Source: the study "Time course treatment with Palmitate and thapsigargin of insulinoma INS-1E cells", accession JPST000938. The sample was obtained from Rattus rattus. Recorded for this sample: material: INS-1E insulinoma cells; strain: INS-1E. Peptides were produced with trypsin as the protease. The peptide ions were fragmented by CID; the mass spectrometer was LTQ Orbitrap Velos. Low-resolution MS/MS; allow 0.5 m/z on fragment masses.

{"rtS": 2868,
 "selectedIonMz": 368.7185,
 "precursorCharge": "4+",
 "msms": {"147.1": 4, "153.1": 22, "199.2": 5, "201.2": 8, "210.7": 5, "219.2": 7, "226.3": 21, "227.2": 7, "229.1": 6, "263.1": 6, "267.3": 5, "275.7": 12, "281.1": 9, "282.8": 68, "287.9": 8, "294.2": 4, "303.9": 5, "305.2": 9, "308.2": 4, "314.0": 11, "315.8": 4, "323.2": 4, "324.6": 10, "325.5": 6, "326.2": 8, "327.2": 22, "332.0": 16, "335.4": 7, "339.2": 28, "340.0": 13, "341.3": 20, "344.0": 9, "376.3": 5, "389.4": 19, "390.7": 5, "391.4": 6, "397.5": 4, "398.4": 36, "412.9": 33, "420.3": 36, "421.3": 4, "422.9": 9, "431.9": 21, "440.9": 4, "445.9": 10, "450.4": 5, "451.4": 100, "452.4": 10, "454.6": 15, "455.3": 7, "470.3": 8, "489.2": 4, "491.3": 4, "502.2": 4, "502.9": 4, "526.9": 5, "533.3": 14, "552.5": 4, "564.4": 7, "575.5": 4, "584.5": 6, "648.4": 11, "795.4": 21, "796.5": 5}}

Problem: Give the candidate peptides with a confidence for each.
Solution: (itraq8)-DLDM(ox)LIK(itraq8)
Confidence in the match: 90%

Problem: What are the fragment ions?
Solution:
ion	m/z
y1	451.4
y1^2	226.3
y2	564.4
y2^2	282.8
y3^2	339.2
y4^2	412.9
y5^2	470.3
y6^2	526.9
b1	420.3
b2	533.3
b3	648.4
b4	795.4
b4^2	398.4
b5^2	454.6
b4-H2O^2	389.4
b5-H2O^2	445.9
b1 M+1	421.3
y1 M+1	452.4
b4 M+1	796.5

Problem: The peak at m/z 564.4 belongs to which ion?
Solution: Identity of m/z 564.4: y2 - the last 2 residues (IK), charge 1+.

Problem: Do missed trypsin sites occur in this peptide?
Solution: No missed cleavages.